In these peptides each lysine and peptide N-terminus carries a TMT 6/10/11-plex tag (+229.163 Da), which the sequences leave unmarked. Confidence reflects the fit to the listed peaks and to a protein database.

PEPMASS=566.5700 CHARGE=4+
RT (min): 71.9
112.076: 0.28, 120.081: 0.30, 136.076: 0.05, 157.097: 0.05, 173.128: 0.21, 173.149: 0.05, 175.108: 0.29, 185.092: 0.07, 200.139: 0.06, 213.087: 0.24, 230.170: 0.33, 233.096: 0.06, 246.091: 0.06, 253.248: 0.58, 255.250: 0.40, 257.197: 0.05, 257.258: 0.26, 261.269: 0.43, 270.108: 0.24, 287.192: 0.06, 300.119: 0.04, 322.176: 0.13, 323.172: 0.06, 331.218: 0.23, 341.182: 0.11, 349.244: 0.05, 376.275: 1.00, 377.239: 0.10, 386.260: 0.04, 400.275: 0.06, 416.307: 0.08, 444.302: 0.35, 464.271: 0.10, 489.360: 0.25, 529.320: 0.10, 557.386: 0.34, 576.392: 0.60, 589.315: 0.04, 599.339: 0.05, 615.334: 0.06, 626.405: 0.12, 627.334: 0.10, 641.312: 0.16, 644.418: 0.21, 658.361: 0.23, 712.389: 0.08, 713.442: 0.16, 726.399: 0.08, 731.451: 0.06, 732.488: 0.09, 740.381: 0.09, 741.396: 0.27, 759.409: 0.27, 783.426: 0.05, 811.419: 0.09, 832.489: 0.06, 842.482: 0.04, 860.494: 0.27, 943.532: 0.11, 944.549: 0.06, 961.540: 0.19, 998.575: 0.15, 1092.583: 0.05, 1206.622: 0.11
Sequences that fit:
1. TILSSETMNIPDGVSIK 99%
PTMs: only the fixed ones
Calculated mass: 2262.2547 Da
Error: -1.7 ppm
Explained intensity: 49%
Protein match: 60S ribosomal protein L9 (KIW84_052217, A0A9D5AEV2)
Position in protein: 51-67
Precursor neutral mass: 2262.251 Da
Stretches of unproven order: I10-D12, G13-V14
Labelled peaks:
ion	m/z
GV internal	157.097
PD-CO internal	185.092
PD internal	213.087
tag ion	230.170
TM internal	233.096
MN internal	246.091
PDG internal	270.108
b1+	331.218
y1+	376.275
a2+	416.307
b2+	444.302
y7-NH3++	464.271
y2+	489.360
b3+	557.386
y3+	576.392
b4-H2O+	626.405
b4+	644.418
b5-H2O+	713.442
b5+	731.451
y5+	732.488
b6-H2O+	842.482
b6+	860.494
b7-H2O+	943.532
b7+	961.540
b8+	1092.583
b9+	1206.622

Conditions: organism=Lathyrus oleraceus subsp. oleraceus. Conditions of this sample: material: seed protein isolate. The peptides come from proteins digested with trypsin. The instrument in this experiment was Q Exactive.